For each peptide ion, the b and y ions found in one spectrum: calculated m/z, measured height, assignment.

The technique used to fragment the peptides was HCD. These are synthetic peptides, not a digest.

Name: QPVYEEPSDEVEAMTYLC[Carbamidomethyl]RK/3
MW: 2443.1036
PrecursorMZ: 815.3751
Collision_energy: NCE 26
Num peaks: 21
147.113 2 y1
325.187 3 b3
420.723 3 y6++
463.245 3 y3
521.762 7 y8++
576.329 5 y4
586.284 5 y9++
635.818 3 y10++
739.392 7 y5
757.853 3 y12++
801.369 5 y13++
840.440 16 y6
849.895 100 y14++
914.416 43 y15++
971.480 12 y7
978.938 41 y16++
1042.517 9 y8
1060.469 22 y17++
1110.003 14 y18++
1171.560 10 y9
1270.628 3 y10

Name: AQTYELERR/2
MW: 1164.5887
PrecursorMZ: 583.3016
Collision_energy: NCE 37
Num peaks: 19
175.119 100 y1
200.103 94 b2
287.177 16 y4++
301.151 28 b3
331.220 40 y2
351.698 5 y5++
433.230 14 y6++
460.263 5 y3
464.214 2 b4
483.754 28 y7++
547.783 17 y8++
573.347 14 y4
593.257 4 b5
702.389 11 y5
706.341 2 b6
835.383 2 b7
865.453 12 y6
966.500 19 y7
991.484 9 b8

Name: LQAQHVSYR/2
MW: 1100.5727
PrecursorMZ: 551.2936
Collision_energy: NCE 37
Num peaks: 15
175.119 21 y1
242.150 51 b2
313.187 15 b3
331.174 26 y5++
338.182 9 y2
395.204 1 y6++
425.214 44 y3
430.722 9 y7++
494.752 2 y8++
524.283 45 y4
578.305 2 b5
661.342 67 y5
789.400 36 y6
860.437 100 y7
988.496 11 y8

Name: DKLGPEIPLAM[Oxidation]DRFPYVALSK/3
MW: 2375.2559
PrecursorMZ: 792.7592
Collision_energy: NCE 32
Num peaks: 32
147.113 31 y1
234.145 80 y2
244.129 99 b2
347.229 27 y3
357.213 81 b3
414.235 34 b4
418.266 32 y4
511.287 4 b5
517.334 8 y5
540.814 3 y9++
640.330 11 b6
680.398 3 y6
753.414 19 b7
763.905 3 y13++
777.451 11 y7
800.414 6 b14++
812.432 92 y14++
868.974 22 y15++
924.519 6 y8
930.472 17 b16++
933.495 6 y16++
980.006 18 b17++
982.021 54 y17++
1010.532 100 y18++
1015.524 13 b18++
1067.074 38 y19++
1072.066 6 b19++
1080.620 10 y9
1195.647 4 y10
1342.682 3 y11
1413.719 7 y12
1623.856 33 y14

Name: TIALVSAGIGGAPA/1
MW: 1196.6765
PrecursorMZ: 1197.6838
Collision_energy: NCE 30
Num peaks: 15
187.108 81 y2
215.139 21 b2
258.145 12 y3
286.176 100 b3
315.166 11 y4
372.188 8 y5
399.260 98 b4
498.329 47 b5
585.361 12 b6
613.330 9 y8
656.398 15 b7
713.419 81 b8
799.431 11 y10
826.503 23 b9
940.546 9 b11

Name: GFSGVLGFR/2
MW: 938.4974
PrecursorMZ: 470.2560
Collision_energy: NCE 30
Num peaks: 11
175.119 7 y1
205.097 25 b2
292.129 5 b3
322.187 2 y2
349.151 2 b4
379.209 35 y3
448.219 3 b5
492.293 62 y4
591.361 13 y5
648.383 36 y6
735.415 100 y7

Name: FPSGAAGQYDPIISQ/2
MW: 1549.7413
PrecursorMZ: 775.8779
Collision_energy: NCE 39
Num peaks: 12
147.076 100 y1
234.108 81 y2
245.128 6 b2
332.160 3 b3
347.193 4 y3
389.182 3 b4
460.219 11 b5
531.256 14 b6
588.278 6 b7
716.336 22 b8
879.400 6 b9
994.427 36 b10

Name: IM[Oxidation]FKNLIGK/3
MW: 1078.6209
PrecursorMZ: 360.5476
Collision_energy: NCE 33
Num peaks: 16
147.113 28 y1
159.113 1 y3++
204.134 100 y2
261.127 13 b2
317.218 32 y3
336.724 8 y6++
408.195 3 b3
410.258 5 y7++
430.302 10 y4
483.776 3 y8++
536.290 2 b4
544.345 16 y5
650.333 12 b5
672.440 12 y6
763.417 2 b6
819.509 1 y7